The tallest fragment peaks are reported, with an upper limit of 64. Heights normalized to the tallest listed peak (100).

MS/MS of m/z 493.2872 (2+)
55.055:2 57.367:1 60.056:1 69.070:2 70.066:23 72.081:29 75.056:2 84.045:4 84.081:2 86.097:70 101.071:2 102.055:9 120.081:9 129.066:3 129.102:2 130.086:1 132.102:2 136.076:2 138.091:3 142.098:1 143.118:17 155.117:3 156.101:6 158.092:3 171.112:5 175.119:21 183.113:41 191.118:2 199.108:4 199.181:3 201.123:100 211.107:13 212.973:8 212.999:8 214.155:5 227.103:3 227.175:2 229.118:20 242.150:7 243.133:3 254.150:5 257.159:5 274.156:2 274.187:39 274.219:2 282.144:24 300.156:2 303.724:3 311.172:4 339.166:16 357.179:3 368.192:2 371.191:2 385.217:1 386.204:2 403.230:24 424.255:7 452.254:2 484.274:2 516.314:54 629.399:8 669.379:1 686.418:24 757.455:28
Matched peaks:
* 175.119 = y1
* 274.187 = y2
* 403.230 = y3
* 516.314 = y4
* 629.399 = y5
* 686.418 = y6
* 757.455 = y7
* 229.118 = b2
* 300.156 = b3
* 357.179 = b4
* 158.092 = y1-NH3
* 257.159 = y2-NH3
* 385.217 = y3-H2O
* 386.204 = y3-NH3
* 211.107 = b2-H2O
* 282.144 = b3-H2O
* 339.166 = b4-H2O
* 452.254 = b5-H2O
* 102.055 = a1
* 201.123 = a2
* 101.071 = int(AG-CO)
* 129.066 = int(AG)
* 143.118 = int(VA-CO)
* 171.112 = int(VA)
* 199.181 = int(II-CO)
* 227.175 = int(II)
* 242.150 = int(AGI)
* 243.133 = int(IE)
* 72.081 = V immonium
* 84.045 = E-H2O immonium
* 86.097 = L/I immonium
Top candidate: EVAGIIEVR - 99%
Calculated mass: 984.5604 Da
Precursor error: -0.6 ppm
Matched intensity: 77%
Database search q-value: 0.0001
From protein: DNA topoisomerase 4 subunit A (parC, A0ABN9YJ13)
Neutral mass: 984.560 Da
Order taken from the database: E1-V2

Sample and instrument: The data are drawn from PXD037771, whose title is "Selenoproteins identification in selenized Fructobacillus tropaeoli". Source organism: Fructobacillus tropaeoli. Recorded for this sample: strain: CRL 2034; material: cell-free extract; medium: MRSf; time: 24 h growth; extract: size-exclusion chromatography selenium peak fraction, trypsin digest. Cleavage enzyme: trypsin. Which instrument and fragmentation? Q Exactive HF and HCD.